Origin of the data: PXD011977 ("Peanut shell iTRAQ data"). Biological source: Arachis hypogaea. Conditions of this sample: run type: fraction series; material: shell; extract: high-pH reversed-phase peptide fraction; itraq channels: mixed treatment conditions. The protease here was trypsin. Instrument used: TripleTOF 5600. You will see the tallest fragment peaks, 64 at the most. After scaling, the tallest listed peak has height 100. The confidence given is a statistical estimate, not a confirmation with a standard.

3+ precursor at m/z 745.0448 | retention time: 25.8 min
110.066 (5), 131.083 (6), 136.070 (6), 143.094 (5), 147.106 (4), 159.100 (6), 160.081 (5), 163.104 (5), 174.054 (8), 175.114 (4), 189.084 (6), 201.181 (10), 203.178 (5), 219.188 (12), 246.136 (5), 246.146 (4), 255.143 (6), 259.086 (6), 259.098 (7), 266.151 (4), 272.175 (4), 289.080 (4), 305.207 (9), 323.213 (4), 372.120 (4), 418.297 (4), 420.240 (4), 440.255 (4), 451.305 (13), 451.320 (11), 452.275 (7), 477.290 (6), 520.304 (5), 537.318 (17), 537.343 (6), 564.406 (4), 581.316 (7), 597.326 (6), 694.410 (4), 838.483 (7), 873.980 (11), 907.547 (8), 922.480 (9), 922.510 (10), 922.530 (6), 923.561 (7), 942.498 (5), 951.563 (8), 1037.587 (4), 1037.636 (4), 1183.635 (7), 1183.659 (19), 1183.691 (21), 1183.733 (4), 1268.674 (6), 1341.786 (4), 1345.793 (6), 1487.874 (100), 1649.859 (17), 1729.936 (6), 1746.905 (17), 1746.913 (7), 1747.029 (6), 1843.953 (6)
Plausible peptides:
1. (ac)-MDTPPPQRPQTPFTPPMPR (fairly high)
Chemical formula: C99H153N27O28S2 | Share of listed intensity explained: 13% | Residues whose order the peaks leave open: M1-D2, P6-T11, P12-T14, P15-M17, P18-R19
Matched peaks: 255.14 y2-NH3+ | 272.18 y2+ | 289.08 b2+ | 372.12 b3-H2O+ | 597.33 y5+ | 922.48 y16++ | 942.50 y8+ | 1649.86 y14+ | 1746.91 y15+ | 1843.95 y16+